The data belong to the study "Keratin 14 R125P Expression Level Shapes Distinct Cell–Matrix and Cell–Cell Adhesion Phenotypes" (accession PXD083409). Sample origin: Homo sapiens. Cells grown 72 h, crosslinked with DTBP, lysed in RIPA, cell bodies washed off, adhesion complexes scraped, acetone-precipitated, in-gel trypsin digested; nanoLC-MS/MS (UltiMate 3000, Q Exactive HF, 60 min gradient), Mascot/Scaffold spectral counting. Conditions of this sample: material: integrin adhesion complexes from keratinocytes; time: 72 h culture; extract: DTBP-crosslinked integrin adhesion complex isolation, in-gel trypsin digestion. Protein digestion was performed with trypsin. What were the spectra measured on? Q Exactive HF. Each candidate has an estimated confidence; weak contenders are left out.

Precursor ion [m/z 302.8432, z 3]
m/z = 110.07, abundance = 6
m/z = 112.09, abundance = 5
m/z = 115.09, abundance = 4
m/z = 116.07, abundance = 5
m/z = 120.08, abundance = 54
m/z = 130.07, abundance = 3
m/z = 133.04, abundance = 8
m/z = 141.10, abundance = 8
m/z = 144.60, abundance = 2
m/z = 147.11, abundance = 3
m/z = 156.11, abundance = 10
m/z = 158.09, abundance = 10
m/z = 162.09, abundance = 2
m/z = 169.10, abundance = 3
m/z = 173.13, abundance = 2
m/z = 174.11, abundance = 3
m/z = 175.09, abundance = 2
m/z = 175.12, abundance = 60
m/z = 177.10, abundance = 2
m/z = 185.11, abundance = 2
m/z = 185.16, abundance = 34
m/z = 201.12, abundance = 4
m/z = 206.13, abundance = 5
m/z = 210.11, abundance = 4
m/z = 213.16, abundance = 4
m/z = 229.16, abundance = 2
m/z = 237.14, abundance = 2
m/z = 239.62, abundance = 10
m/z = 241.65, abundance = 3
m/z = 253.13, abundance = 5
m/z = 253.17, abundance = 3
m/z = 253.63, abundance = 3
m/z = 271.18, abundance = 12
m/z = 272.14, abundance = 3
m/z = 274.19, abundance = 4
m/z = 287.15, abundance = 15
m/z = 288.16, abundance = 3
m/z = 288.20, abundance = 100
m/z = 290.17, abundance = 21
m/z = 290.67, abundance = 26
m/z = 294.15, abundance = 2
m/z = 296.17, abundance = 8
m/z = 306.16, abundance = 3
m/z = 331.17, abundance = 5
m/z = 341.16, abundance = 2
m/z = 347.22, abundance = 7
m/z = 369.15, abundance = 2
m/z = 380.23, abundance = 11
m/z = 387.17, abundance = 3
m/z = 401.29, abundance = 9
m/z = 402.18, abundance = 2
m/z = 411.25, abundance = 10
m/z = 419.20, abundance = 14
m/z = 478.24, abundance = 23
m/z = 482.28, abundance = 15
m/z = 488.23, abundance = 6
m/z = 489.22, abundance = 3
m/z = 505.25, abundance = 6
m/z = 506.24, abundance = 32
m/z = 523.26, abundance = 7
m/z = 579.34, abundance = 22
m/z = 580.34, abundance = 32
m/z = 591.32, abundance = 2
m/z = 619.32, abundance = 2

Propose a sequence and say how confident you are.
FRDSILR
Probability correct: 99%

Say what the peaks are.
* 112.09 = Imm-R-NH3
* 120.08 = Imm-F
* 144.60 = y2++
* 158.09 = y1-NH3
* 173.13 = int SI-CO
* 175.12 = y1
* 201.12 = int SI
* 210.11 = b3++
* 271.18 = y2-NH3
* 272.14 = int RD
* 287.15 = b2-NH3
* 288.20 = y2
* 380.23 = y6++
* 401.29 = y3
* 402.18 = b3-NH3
* 419.20 = b3
* 478.24 = a4
* 488.23 = b4-H2O
* 506.24 = b4
* 591.32 = a5
* 619.32 = b5

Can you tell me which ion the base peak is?
Ion: y2. m/z: 288.20. Corresponds to the last 2 residues (LR), charge 1+.

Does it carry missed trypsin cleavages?
1 skipped, after R2.